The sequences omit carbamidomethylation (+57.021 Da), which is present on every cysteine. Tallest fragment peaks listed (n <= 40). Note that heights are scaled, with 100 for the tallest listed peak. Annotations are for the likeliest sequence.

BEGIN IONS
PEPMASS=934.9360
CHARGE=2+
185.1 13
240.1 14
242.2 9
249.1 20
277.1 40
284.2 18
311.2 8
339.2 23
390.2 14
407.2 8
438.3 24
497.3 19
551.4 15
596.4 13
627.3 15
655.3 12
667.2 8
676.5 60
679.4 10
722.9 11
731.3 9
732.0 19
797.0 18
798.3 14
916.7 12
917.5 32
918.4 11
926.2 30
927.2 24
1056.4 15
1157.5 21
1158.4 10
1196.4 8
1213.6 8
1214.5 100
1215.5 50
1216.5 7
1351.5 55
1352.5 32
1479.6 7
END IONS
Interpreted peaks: 185.1: y1; 249.1: a2; 277.1: b2; 284.2: y2; 390.2: b3; 407.2: b7^2; 627.3: a5; 655.3: b5; 667.2: y11-18^2; 676.5: y11^2; 731.3: y12-18^2; 797.0: y13^2; 798.3: y6; 926.2: precursor-18^2; 1056.4: y8; 1157.5: y9; 1158.4: y9+i; 1196.4: y10-18; 1214.5: y10; 1215.5: y10+i; 1351.5: y11; 1352.5: y11+i; 1479.6: y12
Top hit: FELQHGTEEQQEEVR(+10)
Confidence in the match: almost certain
Also possible: none close
Molecular formula: C72[13C]6H119N19[15N]4O30
Calculated monoisotopic mass: 1867.8576 Da
Protein match: Pre-mRNA-processing factor 6 (PRPF6, O94906)
Protein's organism: Homo sapiens
Measured neutral mass: 1867.857 Da
Residues whose order the peaks leave open: F1-E2, Q10-E13

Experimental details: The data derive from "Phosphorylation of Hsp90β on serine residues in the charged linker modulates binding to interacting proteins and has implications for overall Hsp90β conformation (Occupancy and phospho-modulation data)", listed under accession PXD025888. The biological material was derived from Homo sapiens. The instrument was Orbitrap Fusion. Fragment tolerance: 0.5 m/z.